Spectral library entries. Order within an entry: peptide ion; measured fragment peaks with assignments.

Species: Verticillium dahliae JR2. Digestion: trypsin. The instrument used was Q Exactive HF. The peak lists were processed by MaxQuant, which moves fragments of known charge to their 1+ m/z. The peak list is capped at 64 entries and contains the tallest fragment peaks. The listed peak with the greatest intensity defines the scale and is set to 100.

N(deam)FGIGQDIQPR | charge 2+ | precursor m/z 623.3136
86.097 / 19 [immonium L/I]
120.081 / 12 [immonium F]
129.103 / 10
130.065 / 2
133.086 / 4
136.076 / 3
141.103 / 1
143.118 / 20 [int. GI-28]
159.092 / 7
169.098 / 1
171.112 / 6 [int. GI]
175.120 / 8 [y(1)]
185.165 / 7
186.088 / 4 [int. GQ]
187.145 / 1
189.103 / 2
201.123 / 1
213.161 / 1
217.097 / 5
218.082 / 1
235.108 / 49 [a(2)]
245.165 / 1
255.147 / 5 [y(2)-17]
263.074 / 1
263.103 / 30 [b(2)]
272.172 / 24 [y(2)]
275.103 / 1
292.129 / 1 [a(3)]
301.113 / 5 [int. GQD]
319.173 / 2
320.124 / 56 [b(3)]
387.203 / 1
400.231 / 10 [y(3)]
405.214 / 11
414.197 / 1 [int. IGQD]
415.207 / 2
462.236 / 1
513.315 / 22 [y(4)]
577.802 / 1
614.306 / 1 [precursor-18(2+)]
618.277 / 1
628.344 / 16 [y(5)]
648.305 / 2
727.813 / 2
739.372 / 1 [y(6)-17]
756.403 / 11 [y(6)]
796.397 / 6 [y(7)-17]
813.422 / 100 [y(7)]
829.414 / 9
862.482 / 2
926.506 / 8 [y(8)]
983.527 / 28 [y(9)]
Reliability: very strong, 98%

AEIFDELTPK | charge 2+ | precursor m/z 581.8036
84.045 / 19 [immonium E-18]
84.081 / 11 [immonium K-17]
86.097 / 82 [immonium L/I]
101.072 / 4
102.055 / 25 [immonium E]
120.081 / 37 [immonium F]
129.102 / 24 [y(1)-18]
130.086 / 17 [y(1)-17]
136.076 / 73
141.066 / 12
143.119 / 4
147.113 / 37 [y(1)]
155.081 / 17
173.092 / 65 [a(2)]
175.119 / 15
197.128 / 4 [int. LT-18]
200.139 / 9
201.087 / 100 [b(2)]
215.139 / 5 [int. LT]
218.150 / 62
225.087 / 24
226.154 / 5 [y(2)-18]
233.165 / 12 [int. IF-28]
240.097 / 5
244.166 / 63 [y(2)]
245.077 / 5 [int. DE]
253.082 / 28
257.059 / 5
261.159 / 5 [int. IF]
270.109 / 25
293.113 / 10
298.103 / 28
301.187 / 4
314.172 / 10 [b(3)]
331.233 / 23
345.219 / 35 [y(3)]
353.181 / 5
370.138 / 5
371.193 / 6
375.233 / 5
388.153 / 18
392.149 / 8 [int. FDE]
405.139 / 6
416.145 / 17
421.170 / 11
444.318 / 18
458.301 / 6 [y(4)]
474.299 / 5
534.253 / 5
545.186 / 10
555.348 / 5
572.377 / 11
587.338 / 4 [y(5)]
591.204 / 5
606.272 / 4
659.385 / 11
701.424 / 29
702.364 / 31 [y(6)]
760.445 / 4
786.470 / 4
819.310 / 10
849.437 / 59 [y(7)]
864.481 / 25
962.523 / 28 [y(8)]
Reliability: very strong, 99%

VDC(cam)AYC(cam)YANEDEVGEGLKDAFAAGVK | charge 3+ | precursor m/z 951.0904
204.080 / 24 [int. C(cam)A-28]
207.113 / 7 [int. AY-28]
215.102 / 27 [b(2)]
222.770 / 8
232.075 / 32 [int. C(cam)A]
232.129 / 7
235.107 / 9 [int. AY]
244.092 / 9 [int. NE]
246.180 / 8 [y(2)]
256.093 / 33
276.065 / 20 [int. DC(cam)]
284.123 / 56
296.105 / 16 [int. YC(cam)-28]
303.203 / 34 [y(3)]
309.155 / 8
324.101 / 37 [int. YC(cam)]
337.150 / 8
347.101 / 49 [int. DC(cam)A]
355.161 / 53
367.142 / 7
374.240 / 28 [y(4)]
375.134 / 72 [b(3)]
395.139 / 68 [int. C(cam)AY]
418.175 / 7 [a(4)]
445.276 / 26 [y(5)]
446.171 / 35 [b(4)]
464.160 / 7
482.170 / 9
487.162 / 7 [int. YC(cam)Y]
488.165 / 11 [int. NEDE]
493.169 / 7
510.163 / 24 [int. DC(cam)AY]
559.198 / 7
564.209 / 10
581.237 / 10 [a(5)]
587.239 / 8
592.342 / 12 [y(6)]
609.235 / 20 [b(5)]
663.383 / 33 [y(7)]
681.873 / 7
778.409 / 36 [y(8)]
803.905 / 9
868.435 / 7
906.496 / 26 [y(9)]
924.952 / 33 [y(18)(2+)]
960.471 / 59 [y(19)(2+)]
1076.612 / 40 [y(11)]
1113.999 / 8
1116.569 / 10
1123.511 / 14
1203.573 / 16
1239.572 / 11
1262.667 / 14
1262.676 / 100 [y(13)]
1264.672 / 17
1361.736 / 37 [y(14)]
1490.781 / 26 [y(15)]
1605.812 / 24 [y(16)]
1734.849 / 9 [y(17)]
1848.895 / 13 [y(18)]
2082.996 / 76 [y(20)]
2243.033 / 89 [y(21)]
2406.085 / 62 [y(22)]
2478.108 / 10
Reliability: very strong, 99%

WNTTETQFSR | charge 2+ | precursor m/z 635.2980
101.071 / 12 [immonium Q]
102.055 / 6 [immonium E]
110.072 / 11
120.081 / 37 [immonium F]
129.102 / 18
130.066 / 12
130.086 / 7
131.082 / 7
132.081 / 14
136.076 / 22
141.102 / 6
143.118 / 11
147.113 / 13
158.092 / 5 [y(1)-17]
159.077 / 6
159.092 / 100 [immonium W]
169.097 / 6
170.060 / 28
173.128 / 7
175.120 / 35 [y(1)]
181.097 / 6
185.092 / 8 [int. TT-18]
187.087 / 11
201.124 / 6
203.103 / 5 [int. TT]
214.098 / 28
215.139 / 10
219.149 / 19
229.118 / 3
247.107 / 5
247.143 / 6
260.197 / 5
262.152 / 11 [y(2)]
284.103 / 58 [b(2)-17]
301.130 / 21 [b(2)]
324.098 / 6
358.153 / 17
361.183 / 12
372.214 / 5
376.184 / 6
385.151 / 7 [b(3)-17]
387.197 / 7
400.229 / 10
409.218 / 18 [y(3)]
488.246 / 3
537.279 / 12 [y(4)]
559.284 / 17
573.262 / 37
612.313 / 6
638.326 / 46 [y(5)]
688.316 / 6
744.397 / 6
749.355 / 10 [y(6)-18]
767.367 / 35 [y(6)]
775.317 / 6
840.464 / 3
868.416 / 46 [y(7)]
911.499 / 3
943.410 / 14
951.445 / 6 [y(8)-18]
969.463 / 83 [y(8)]
1065.495 / 15 [y(9)-18]
1083.504 / 36 [y(9)]
1234.550 / 17
Reliability: very strong, 99%

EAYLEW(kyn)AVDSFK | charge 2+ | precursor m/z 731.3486
102.056 / 3 [a(1)]
119.050 / 2
120.081 / 9 [immonium F]
127.087 / 1
129.103 / 9 [y(1)-18]
130.086 / 4 [y(1)-17]
136.076 / 100 [immonium Y]
146.060 / 3
147.113 / 12 [y(1)]
155.082 / 12
171.113 / 1 [int. AV]
173.092 / 23 [a(2)]
174.055 / 3
175.120 / 3
183.077 / 15 [b(2)-18]
187.144 / 1
199.088 / 1
201.087 / 41 [b(2)]
201.122 / 1
207.113 / 5 [int. AY-28]
215.140 / 5 [int. LE-28]
218.059 / 1
229.155 / 4
235.107 / 6 [int. AY]
243.134 / 13 [int. LE]
245.129 / 1
249.160 / 28
262.119 / 3 [int. W(kyn)A]
277.154 / 13 [y(2)-17]
286.142 / 3 [int. AVD]
294.182 / 7 [y(2)]
302.114 / 4 [int. EW(kyn)-18]
318.146 / 11
319.128 / 2
320.126 / 3 [int. EW(kyn)]
346.140 / 16 [b(3)-18]
348.191 / 2 [int. AYL]
364.150 / 27 [b(3)]
373.153 / 3 [int. EW(kyn)A-18]
381.214 / 24 [y(3)]
391.161 / 4 [int. EW(kyn)A]
406.196 / 5 [int. YLE]
431.232 / 7
433.209 / 2 [int. LEW(kyn)]
449.239 / 3 [a(4)]
459.226 / 8 [b(4)-18]
477.235 / 3 [b(4)]
478.231 / 4 [y(4)-18]
480.242 / 2
496.240 / 32 [y(4)]
595.309 / 22 [y(5)]
666.225 / 1
666.347 / 32 [y(6)]
692.301 / 2
723.885 / 1
810.381 / 8
821.372 / 2
838.399 / 1
839.393 / 16 [y(7)-17]
856.421 / 50 [y(7)]
967.454 / 19 [y(8)-18]
985.464 / 63 [y(8)]
1099.553 / 10
1261.609 / 14 [y(10)]
Reliability: strong, 90%